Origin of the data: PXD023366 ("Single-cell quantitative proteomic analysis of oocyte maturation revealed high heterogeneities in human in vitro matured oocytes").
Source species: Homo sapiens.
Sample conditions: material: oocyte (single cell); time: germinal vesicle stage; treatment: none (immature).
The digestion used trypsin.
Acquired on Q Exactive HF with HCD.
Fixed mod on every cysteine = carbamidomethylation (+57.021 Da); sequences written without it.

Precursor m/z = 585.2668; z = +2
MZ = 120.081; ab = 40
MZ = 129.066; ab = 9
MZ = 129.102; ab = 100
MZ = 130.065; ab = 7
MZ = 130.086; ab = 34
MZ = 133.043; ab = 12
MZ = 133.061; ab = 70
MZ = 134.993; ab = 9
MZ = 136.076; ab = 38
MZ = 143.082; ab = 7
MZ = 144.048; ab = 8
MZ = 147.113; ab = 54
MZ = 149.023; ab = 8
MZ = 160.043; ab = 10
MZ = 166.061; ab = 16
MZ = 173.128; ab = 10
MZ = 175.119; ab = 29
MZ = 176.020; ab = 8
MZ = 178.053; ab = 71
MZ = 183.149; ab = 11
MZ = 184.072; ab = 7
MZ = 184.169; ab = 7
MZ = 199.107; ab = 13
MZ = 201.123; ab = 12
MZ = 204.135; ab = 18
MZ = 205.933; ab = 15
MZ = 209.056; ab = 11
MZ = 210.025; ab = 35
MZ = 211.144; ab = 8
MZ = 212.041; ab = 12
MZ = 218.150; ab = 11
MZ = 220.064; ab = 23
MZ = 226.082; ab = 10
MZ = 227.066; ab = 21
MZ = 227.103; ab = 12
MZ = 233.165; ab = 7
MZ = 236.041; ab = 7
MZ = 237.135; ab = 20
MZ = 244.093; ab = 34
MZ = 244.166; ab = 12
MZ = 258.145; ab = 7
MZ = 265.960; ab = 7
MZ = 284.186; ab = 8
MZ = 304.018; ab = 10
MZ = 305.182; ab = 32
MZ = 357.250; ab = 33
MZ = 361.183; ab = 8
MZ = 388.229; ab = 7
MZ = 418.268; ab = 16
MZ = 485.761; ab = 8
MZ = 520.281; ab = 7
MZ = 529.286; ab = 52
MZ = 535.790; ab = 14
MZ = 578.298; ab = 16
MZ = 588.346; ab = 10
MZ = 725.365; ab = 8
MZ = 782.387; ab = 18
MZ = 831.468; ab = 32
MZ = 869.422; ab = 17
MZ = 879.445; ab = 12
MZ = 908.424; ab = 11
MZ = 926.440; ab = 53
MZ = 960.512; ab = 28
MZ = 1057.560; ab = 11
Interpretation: DQGSGFCITGK (confidence 99%)
Mods: only the fixed ones; Formula: C48H76N14O18S; Theoretical neutral mass: 1168.5183 Da; Bond coverage: 9 of 10; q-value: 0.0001; Source protein: HBS1-like protein (HBS1L, Q9Y450); Location: 498-508; Taxon: Homo sapiens; Measured neutral mass: 1168.519 Da; Order not shown by the fragments: D1-Q2
Ion assignments: 147.11: y1, 204.14: y2, 305.18: y3, 418.27: y4, 578.30: y5, 725.37: y6, 782.39: y7, 869.42: y8, 926.44: y9, 244.09: b2, 129.10: y1-H2O, 130.09: y1-NH3, 908.42: y9-H2O, 226.08: b2-H2O, 227.07: b2-NH3, 120.08: immonium F, 133.04: immonium C(cam)